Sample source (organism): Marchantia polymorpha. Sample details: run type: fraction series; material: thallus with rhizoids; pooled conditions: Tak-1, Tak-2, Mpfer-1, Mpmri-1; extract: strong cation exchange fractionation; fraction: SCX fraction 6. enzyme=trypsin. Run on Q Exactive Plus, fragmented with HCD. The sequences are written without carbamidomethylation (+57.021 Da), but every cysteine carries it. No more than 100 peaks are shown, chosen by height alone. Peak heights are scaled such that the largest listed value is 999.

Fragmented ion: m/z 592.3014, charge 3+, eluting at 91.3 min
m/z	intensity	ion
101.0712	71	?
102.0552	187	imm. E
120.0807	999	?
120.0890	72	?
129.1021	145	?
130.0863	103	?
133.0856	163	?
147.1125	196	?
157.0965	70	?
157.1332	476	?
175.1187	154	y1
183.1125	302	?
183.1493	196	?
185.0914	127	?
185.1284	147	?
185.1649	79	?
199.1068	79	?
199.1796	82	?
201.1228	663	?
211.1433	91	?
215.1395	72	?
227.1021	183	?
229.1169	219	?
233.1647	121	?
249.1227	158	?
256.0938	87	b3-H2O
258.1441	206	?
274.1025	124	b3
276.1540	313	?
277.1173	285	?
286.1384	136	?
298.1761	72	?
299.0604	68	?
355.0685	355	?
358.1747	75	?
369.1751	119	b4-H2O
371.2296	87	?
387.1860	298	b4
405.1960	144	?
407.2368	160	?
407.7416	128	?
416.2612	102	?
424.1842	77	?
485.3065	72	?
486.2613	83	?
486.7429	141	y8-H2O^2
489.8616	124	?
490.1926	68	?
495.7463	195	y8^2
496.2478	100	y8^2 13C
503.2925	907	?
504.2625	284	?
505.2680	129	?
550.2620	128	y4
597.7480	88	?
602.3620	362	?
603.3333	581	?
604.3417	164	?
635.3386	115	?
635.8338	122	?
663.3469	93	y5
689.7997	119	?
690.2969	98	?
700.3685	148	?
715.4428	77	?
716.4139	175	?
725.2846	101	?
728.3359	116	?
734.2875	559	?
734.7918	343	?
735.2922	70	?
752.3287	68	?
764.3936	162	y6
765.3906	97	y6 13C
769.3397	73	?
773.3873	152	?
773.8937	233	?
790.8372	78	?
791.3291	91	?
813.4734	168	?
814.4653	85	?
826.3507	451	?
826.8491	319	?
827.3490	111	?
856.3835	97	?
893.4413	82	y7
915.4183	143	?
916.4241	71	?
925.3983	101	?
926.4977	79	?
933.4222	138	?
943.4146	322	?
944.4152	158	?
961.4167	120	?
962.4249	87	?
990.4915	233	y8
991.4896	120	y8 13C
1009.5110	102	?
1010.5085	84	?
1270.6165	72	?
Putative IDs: {"GDTLIDGIPETLDM[Oxidation]LR": "high, 90%"}
Modifications: oxidation on M14; Elemental formula: C75H127N19O28S; Error: +0.3 ppm; Bonds covered: 8 of 15; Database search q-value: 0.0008; Neutral mass: 1773.882 Da